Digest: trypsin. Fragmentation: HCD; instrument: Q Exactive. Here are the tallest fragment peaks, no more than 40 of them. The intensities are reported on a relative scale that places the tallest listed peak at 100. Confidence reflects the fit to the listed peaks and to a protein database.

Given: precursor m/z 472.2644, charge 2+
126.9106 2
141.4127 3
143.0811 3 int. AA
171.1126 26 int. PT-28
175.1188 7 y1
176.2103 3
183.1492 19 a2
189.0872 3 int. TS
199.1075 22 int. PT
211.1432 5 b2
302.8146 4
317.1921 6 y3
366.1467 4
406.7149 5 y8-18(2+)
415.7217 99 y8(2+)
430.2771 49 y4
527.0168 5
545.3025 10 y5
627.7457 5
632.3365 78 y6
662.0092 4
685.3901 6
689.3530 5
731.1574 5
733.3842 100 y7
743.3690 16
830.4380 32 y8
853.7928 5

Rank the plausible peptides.
1. LPTSDLAAR (0.99)

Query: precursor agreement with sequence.
m/z (calc) = 472.2640; error = +0.8 ppm.